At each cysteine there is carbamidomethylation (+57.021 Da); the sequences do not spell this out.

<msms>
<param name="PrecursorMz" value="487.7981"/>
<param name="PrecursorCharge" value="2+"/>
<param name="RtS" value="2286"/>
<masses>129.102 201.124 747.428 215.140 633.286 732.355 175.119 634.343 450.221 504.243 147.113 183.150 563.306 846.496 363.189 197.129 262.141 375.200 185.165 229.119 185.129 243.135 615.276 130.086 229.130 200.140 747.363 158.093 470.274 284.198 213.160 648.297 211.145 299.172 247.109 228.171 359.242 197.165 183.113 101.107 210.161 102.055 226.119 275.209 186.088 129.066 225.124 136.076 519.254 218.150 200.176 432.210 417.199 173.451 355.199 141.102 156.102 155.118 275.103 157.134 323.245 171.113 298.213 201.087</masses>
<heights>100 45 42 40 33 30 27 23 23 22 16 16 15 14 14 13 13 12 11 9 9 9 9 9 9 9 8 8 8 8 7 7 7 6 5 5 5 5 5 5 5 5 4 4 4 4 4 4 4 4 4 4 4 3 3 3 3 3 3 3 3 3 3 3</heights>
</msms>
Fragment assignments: a1 at 101.107, y1-H2O at 129.102, y1-NH3 at 130.086, y1 at 147.113, a2 at 200.176, b2-H2O at 210.161, b2-NH3 at 211.145, b2 at 228.171, y2 at 262.141, int VIA at 284.198, int IAL at 298.213, b3-H2O at 323.245, y3 at 363.189, int LSTD at 417.199, y4-H2O at 432.210, y4 at 450.221, y5 at 563.306, y6 at 634.343, y7 at 747.428, y8 at 846.496
Likeliest peptide: KVIALSTDK
Confidence in the match: very high, 99%
Monoisotopic mass: 973.5808 Da; Mass error: +0.9 ppm; Share of listed intensity explained: 42%; Cleavages seen: 8 of 8; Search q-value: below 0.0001; From protein: UDP-N-acetylglucosamine 4,6-dehydratase (pseB, D5RFG3); Residues: 126-134; Neutral mass: 973.582 Da
Probable second peptide in the scan: EIVEEAER (2+), giving y1 at 175.119, b2 at 243.135, y3 at 375.200, y4 at 504.243, y5 at 633.286, y6 at 732.355

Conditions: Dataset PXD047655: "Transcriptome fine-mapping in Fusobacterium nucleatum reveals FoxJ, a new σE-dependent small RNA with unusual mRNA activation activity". Species sampled: Fusobacterium nucleatum subsp. nucleatum ATCC 23726. Sample details: strain: ATCC 23726; material: cells; genome: NZ_CP028109.1. The protease used was trypsin. The measurements used Orbitrap Fusion as the mass spectrometer and HCD for fragmentation.